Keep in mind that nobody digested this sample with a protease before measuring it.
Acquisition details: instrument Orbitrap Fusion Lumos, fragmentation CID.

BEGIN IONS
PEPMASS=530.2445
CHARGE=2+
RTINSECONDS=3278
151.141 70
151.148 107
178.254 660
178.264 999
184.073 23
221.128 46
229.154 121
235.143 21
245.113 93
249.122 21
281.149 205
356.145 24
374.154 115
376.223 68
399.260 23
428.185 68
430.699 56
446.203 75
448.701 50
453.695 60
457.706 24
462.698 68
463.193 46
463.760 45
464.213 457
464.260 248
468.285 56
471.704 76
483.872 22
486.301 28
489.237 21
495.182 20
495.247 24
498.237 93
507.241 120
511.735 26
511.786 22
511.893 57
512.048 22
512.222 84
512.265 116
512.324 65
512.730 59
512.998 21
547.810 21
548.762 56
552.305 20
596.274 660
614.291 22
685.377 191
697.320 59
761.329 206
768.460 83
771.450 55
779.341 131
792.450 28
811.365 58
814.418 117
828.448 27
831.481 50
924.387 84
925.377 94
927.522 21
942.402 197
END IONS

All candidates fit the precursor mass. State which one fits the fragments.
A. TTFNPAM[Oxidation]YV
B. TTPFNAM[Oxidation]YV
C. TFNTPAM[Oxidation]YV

The answer is C, TFNTPAM[Oxidation]YV.

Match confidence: very high
Fragment annotation: y2 at 281.149 | y3 at 428.185 | y5 at 596.274 | y6 at 697.320 | y7 at 811.365 | b2 at 249.122 | b4 at 464.213 | b7 at 779.341 | b8 at 942.402 | b4-18 at 446.203 | b6-18 at 614.291 | b7-18 at 761.329 | b8-18 at 924.387 | b8-17 at 925.377 | a2 at 221.128